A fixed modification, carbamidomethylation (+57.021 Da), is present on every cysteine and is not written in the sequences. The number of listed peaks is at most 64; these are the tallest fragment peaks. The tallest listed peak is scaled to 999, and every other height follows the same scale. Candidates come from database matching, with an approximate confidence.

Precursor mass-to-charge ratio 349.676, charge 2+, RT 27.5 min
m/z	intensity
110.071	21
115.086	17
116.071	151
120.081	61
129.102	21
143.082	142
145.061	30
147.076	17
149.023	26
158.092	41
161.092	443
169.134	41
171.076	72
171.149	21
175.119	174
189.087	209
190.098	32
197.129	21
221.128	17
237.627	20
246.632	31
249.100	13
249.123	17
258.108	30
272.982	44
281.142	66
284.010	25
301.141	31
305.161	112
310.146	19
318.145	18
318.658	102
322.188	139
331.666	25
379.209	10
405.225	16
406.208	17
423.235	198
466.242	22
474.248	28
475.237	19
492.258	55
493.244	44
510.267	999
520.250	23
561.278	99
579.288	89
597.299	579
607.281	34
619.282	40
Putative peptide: TSSTFR
ID confidence: 99%
Also possible: none found
Chemical formula: C29H47N9O11
Monoisotopic mass: 697.3395 Da
Species: Homo sapiens
Observed mass: 697.337 Da
Ion assignments: 120.081 [Imm-F] | 158.092 [y1-NH3] | 161.092 [a2] | 171.076 [b2-H2O] | 175.119 [y1] | 189.087 [b2] | 221.128 [int. TF-CO] | 246.632 [y4-H2O(2+)] | 249.123 [int. TF] | 258.108 [b3-H2O] | 305.161 [y2-NH3] | 322.188 [y2] | 405.225 [y3-H2O] | 406.208 [y3-NH3] | 423.235 [y3] | 492.258 [y4-H2O] | 493.244 [y4-NH3] | 510.267 [y4] | 579.288 [y5-H2O] | 597.299 [y5]

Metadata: The sample under study is from Homo sapiens. The protease used was trypsin. Which fragmentation method? HCD.